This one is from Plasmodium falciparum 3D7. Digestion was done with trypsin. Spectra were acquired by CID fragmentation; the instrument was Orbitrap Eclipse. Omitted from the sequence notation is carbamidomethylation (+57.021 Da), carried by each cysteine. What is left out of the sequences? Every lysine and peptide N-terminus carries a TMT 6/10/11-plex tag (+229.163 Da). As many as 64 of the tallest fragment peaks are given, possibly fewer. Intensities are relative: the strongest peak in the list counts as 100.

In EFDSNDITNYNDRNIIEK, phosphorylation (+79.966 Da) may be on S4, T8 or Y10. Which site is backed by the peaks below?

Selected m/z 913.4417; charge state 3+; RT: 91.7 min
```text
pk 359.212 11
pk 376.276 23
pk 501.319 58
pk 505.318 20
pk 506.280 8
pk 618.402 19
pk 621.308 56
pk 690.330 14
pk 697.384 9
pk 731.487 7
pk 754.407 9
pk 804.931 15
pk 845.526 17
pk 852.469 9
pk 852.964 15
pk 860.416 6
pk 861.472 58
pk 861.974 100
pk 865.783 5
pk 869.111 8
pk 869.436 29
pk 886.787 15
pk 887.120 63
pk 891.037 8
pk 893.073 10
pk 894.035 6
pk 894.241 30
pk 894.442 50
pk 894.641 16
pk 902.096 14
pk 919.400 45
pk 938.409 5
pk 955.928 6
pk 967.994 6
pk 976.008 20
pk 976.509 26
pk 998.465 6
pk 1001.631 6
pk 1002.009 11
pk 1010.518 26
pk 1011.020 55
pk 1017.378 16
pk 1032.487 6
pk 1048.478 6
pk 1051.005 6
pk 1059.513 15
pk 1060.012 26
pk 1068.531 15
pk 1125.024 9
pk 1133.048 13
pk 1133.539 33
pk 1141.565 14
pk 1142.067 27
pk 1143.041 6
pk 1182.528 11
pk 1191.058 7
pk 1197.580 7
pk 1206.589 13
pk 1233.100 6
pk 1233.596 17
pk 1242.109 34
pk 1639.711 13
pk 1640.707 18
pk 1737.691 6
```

Position of the modification: S4. Written out: EFDS[+79.9663]NDITNYNDRNIIEK. Agreement with y12++ at 861.472, y14++ at 976.008 and b6+ at 1017.378 is found for S4 but not for T8. It is S4, and not Y10, that fits y12++ at 861.472, y14++ at 976.008 and b6+ at 1017.378.

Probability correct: 99%
Identified fragments:
376.276,y1+
505.318,y2+
618.402,y3+
731.487,y4+
845.526,y5+
1001.631,y6+
501.319,y6++
697.384,y9++
754.407,y10++
804.931,y11++
861.472,y12++
976.008,y14++
1059.513,y15++
359.212,b1+
506.280,b2+
621.308,b3+
1017.378,b6+
1737.691,b12+
852.469,y12-H2O++
852.964,y12-NH3++
1010.518,y15-H3PO4++
1141.565,y17-H3PO4++
690.330,b4-H3PO4+
919.400,b6-H3PO4+
1032.487,b7-H3PO4+
1133.539,b8-H3PO4+
1639.711,b12-H3PO4+
861.974,y12++ 13C
976.509,y14++ 13C
1011.020,y15-H3PO4++ 13C
1060.012,y15++ 13C
1142.067,y17-H3PO4++ 13C
1640.707,b12-H3PO4+ 13C